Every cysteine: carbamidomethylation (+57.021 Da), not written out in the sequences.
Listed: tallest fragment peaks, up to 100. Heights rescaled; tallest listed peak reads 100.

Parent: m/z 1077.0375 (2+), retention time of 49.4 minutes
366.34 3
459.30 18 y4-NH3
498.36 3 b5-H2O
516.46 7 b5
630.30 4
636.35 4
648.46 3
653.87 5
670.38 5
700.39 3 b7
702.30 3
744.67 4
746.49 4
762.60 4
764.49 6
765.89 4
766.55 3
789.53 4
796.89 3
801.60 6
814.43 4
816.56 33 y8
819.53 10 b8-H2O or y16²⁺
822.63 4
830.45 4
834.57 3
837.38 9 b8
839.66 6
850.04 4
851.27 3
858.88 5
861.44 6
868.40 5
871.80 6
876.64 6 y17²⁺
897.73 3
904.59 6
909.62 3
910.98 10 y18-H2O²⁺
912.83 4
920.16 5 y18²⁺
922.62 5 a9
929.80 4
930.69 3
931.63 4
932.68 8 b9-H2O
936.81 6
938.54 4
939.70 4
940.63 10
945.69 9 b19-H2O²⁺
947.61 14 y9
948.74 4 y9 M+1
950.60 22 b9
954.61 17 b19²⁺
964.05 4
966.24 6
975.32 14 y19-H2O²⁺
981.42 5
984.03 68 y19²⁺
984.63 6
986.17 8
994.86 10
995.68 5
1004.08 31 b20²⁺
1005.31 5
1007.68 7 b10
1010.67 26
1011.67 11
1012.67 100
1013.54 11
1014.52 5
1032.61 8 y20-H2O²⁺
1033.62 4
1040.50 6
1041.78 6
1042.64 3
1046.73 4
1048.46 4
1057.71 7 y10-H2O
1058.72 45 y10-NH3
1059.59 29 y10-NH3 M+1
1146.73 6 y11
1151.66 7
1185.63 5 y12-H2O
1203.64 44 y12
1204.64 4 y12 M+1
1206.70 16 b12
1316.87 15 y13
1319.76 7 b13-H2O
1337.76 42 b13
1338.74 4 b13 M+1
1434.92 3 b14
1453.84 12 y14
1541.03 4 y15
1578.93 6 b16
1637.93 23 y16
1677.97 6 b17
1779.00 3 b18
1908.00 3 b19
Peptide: ADKSNPSHIGAQMPGSVTEVK
Chance of being right: 99%
Modifications: none
Precursor error: +1.0 ppm
Cleavages seen: 17 of 20
Species: Staphylococcus aureus

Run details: The sample was prepared from Staphylococcus aureus subsp. aureus str. Newman. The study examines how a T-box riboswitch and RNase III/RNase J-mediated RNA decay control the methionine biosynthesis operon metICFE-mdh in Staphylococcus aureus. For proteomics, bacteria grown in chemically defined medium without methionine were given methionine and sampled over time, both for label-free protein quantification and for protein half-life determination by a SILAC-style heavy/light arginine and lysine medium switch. Protease for the digest: trypsin. MS2 fragmentation method: CID. Fragment masses are of low resolution, good to about 0.5 m/z.